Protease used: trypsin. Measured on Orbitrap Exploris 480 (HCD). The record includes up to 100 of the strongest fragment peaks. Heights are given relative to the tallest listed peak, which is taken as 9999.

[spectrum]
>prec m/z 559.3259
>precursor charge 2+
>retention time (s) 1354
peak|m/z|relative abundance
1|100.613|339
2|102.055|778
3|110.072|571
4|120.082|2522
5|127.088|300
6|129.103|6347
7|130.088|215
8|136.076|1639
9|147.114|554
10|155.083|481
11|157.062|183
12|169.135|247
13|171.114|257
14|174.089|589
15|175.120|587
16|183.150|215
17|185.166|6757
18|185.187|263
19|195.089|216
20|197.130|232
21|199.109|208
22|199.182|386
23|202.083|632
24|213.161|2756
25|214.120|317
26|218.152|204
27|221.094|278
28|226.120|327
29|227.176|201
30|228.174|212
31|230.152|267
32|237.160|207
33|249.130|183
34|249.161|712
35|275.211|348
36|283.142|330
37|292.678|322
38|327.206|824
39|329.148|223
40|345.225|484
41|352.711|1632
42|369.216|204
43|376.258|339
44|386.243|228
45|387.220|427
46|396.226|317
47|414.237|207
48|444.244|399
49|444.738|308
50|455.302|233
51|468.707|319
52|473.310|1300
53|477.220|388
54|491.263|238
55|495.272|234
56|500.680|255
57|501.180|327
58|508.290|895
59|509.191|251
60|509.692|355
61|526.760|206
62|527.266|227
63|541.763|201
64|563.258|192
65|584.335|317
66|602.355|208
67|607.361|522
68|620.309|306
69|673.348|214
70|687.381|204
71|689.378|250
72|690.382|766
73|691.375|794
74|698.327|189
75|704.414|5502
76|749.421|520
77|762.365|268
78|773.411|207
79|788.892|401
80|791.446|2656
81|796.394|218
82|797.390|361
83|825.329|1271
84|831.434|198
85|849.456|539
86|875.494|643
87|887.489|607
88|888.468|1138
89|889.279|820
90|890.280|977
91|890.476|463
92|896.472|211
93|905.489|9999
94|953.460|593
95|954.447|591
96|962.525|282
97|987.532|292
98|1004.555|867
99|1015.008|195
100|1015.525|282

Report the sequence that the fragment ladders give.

A precursor at m/z 559.3259 with charge 2+ means a neutral mass of 1116.637 Da.

y ions: C-terminus first, starting mass water plus a proton (19.018):
y1 175.120: +156.102 = R
y3 345.225: +170.105 = a gap that fits A + V, or G + L/I (order open)
y4 508.290: +163.065 = Y
y5 607.361: +99.071 = V
y6 704.414: +97.053 = P
y7 791.446: +87.032 = S
y8 905.489: +114.043 = N
y9 1004.555: +99.066 = V
From the last y ion to the whole peptide (MH+): 113.09 = L/I

Beginning at a proton (1.007), read the b ions from the N-terminus:
b2 213.161: +212.154 = a gap that fits L/I + V (order open)
b3 327.206: +114.045 = N
b4 414.237: +87.031 = S

These steps get as far as LVNSPVY{170.105}R, leaving the gaps open. I and L are not distinguished.

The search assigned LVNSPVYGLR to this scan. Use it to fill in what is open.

170.105: GL, 170.106 by calculation
Whole peptide: calculated 1116.629 Da, measured 1116.637.

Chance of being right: 99%
What each peak is: 136.076 imm Y | 169.135 internal PV-CO | 171.114 internal GL | 174.089 internal NS-CO | 175.120 y1 | 185.166 a2 | 197.130 internal PV | 202.083 internal NS | 213.161 b2 | 214.120 internal VN | 221.094 internal YG | 327.206 b3 | 345.225 y3 | 352.711 y6²⁺ | 386.243 a4 | 387.220 y7-H2O²⁺ | 396.226 y7²⁺ | 414.237 b4 | 444.244 y8-H2O²⁺ | 444.738 y8-NH3²⁺ | 491.263 y4-NH3 | 508.290 y4 | 607.361 y5 | 687.381 y6-NH3 | 704.414 y6 | 791.446 y7 | 888.468 y8-NH3 | 905.489 y8 | 987.532 y9-NH3 | 1004.555 y9